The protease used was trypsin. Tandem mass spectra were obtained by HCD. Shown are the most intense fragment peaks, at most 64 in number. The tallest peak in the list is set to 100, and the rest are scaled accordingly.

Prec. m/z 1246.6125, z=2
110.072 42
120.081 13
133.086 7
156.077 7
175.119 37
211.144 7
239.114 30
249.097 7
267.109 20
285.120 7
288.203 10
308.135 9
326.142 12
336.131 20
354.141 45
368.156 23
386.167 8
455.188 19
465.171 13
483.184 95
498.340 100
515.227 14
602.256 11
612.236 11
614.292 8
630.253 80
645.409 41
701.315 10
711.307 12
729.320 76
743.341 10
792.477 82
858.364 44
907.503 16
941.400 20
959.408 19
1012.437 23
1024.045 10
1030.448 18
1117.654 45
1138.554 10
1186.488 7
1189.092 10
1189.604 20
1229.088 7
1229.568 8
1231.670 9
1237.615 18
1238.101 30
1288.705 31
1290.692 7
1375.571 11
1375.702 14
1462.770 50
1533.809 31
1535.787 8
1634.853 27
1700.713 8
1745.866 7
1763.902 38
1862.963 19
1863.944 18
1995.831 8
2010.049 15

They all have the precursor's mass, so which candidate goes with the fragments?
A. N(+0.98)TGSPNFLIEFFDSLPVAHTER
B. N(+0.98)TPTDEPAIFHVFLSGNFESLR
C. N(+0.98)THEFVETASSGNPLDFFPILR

Select C (N(+0.98)THEFVETASSGNPLDFFPILR).

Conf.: 99%
Peak labels:
175.119,y1
288.203,y2
498.340,y4
645.409,y5
792.477,y6
907.503,y7
1288.705,y11
1462.770,y13
1533.809,y14
1634.853,y15
1763.902,y16
1862.963,y17
2010.049,y18
1189.092,y21^2
354.141,b3
483.184,b4
630.253,b5
729.320,b6
858.364,b7
959.408,b8
1030.448,b9
1375.571,b13
336.131,b3-H2O
465.171,b4-H2O
612.236,b5-H2O
711.307,b6-H2O
941.400,b8-H2O
1012.437,b9-H2O
326.142,a3
455.188,a4
602.256,a5
1238.101,parent-NH3^2
211.144,int(PL)
239.114,int(TH)
249.097,int(HE-H2O)
267.109,int(HE)
368.156,int(THE)
515.227,int(THEF)
110.072,imm. H
120.081,imm. F
1189.604,y21^2 M+1